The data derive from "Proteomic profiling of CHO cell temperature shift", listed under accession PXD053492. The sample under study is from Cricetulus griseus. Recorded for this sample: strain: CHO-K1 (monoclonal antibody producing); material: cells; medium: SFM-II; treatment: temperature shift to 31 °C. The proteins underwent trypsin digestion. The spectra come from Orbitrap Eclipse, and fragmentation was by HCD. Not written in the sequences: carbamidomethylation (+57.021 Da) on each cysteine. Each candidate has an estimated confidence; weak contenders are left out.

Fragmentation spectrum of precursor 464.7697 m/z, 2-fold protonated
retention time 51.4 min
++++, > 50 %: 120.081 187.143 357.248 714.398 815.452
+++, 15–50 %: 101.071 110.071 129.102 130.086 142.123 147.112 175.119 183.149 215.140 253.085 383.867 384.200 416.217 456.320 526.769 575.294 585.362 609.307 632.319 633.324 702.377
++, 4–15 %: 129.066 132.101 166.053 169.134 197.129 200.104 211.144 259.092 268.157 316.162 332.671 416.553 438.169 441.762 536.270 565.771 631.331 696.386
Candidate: LTEEVPLK 99%
Chemical formula: C42H73N9O14
Monoisotopic mass: 927.5277 Da
Precursor mass error: -3.1 ppm
Matched intensity: 53%
Backbone bonds with an ion: 6 of 7
Fragment assignments:
y1+: 147.112
y3+: 357.248
y4+: 456.320
y5+: 585.362
y6+: 714.398
y7+: 815.452
b2+: 215.140
y1-H2O+: 129.102
y1-NH3+: 130.086
y6-H2O+: 696.386
b2-H2O+: 197.129
a2+: 187.143
int(PL-CO): 183.149
int(PL): 211.144
int(EE): 259.092